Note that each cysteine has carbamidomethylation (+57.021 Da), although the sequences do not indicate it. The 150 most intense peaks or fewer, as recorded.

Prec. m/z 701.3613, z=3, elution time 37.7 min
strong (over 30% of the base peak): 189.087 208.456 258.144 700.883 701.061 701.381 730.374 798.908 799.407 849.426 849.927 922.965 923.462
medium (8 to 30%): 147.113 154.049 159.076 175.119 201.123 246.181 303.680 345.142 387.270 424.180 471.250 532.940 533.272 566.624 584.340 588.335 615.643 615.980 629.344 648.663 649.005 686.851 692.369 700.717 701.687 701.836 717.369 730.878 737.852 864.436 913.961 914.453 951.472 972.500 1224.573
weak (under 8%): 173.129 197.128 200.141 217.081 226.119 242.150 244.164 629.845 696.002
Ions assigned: 159.076 (b2) | 175.119 (y1) | 189.087 (internal DT-CO) | 217.081 (internal DT) | 258.144 (b3) | 387.270 (y3) | 615.643 (y16 3+) | 615.980 (y16 3+ 13C) | 629.344 (y11 2+) | 629.845 (y11 2+ 13C) | 648.663 (y17 3+) | 686.851 (y12 2+) | 730.374 (y13 2+) | 730.878 (y13 2+ 13C) | 798.908 (y14 2+) | 799.407 (y14 2+ 13C) | 849.426 (y15 2+) | 849.927 (y15 2+ 13C) | 913.961 (y16-H2O 2+) | 922.965 (y16 2+) | 923.462 (y16 2+ 13C) | 972.500 (y17 2+)
Likeliest peptide: SAVFTHSDAQRDTALDVIR (prob. 99%)
Mods: none
Molecular formula: C89H144N28O31
Calculated monoisotopic mass: 2101.0552 Da
Explained intensity: 49%
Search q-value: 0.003
Precursor neutral mass: 2101.062 Da

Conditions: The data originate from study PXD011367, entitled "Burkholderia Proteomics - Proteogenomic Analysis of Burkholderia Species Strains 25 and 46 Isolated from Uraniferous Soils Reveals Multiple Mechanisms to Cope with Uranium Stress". In terms of species, the sample is from Burkholderia sp. H5.7(2011). Recorded for this sample: strain: SRS-46; genome: SAMN08567954; material: cells; treatment: uranyl nitrate; dose: 1000 µM uranium; time: 1 day; medium: 4 M medium with 0.04% yeast extract. The protein sample was treated with trypsin for digestion. The peptides were measured on Q Exactive.